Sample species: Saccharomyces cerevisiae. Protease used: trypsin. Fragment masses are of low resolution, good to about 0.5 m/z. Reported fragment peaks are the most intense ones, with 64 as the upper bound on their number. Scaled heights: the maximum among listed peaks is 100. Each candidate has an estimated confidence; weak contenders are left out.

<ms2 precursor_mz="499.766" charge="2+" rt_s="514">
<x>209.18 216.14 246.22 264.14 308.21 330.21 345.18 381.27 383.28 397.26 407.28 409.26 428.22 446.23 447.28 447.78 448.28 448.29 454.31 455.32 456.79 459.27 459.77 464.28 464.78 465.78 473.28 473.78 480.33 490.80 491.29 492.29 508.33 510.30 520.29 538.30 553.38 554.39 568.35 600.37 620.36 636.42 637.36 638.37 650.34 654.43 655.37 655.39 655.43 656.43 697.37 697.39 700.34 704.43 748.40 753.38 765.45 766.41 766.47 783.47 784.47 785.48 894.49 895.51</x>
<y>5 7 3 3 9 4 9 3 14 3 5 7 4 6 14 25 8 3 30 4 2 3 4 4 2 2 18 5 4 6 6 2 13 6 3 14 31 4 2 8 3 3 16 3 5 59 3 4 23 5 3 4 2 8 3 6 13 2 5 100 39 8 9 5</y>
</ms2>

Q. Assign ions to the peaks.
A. y7 = 783.47, y6 = 654.43, y7 M+1 = 784.47, y5 = 553.38, y4 = 454.31, y6-NH3 = 637.36, y8-H2O^2 = 447.28, y3 = 383.28, y7-H2O = 765.45, b3 = 345.18, y8-NH3 = 894.49, b2 = 216.14, b7 = 753.38, b4 = 446.23, y8-NH3 M+1 = 895.51, y5 M+1 = 554.39, y4 M+1 = 455.32, b4-H2O = 428.22, y2 = 246.22, y6-NH3 M+1 = 638.37, y6 M+1 = 655.37, y6-H2O = 636.42

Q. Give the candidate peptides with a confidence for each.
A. SQETVAHVK
Assignment confidence: firm, 99%

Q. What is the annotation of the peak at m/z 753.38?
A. m/z 753.38 is b7: the first 7 residues (SQETVAH), charge 1+.

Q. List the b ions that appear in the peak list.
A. b2, b3, b4 and b7.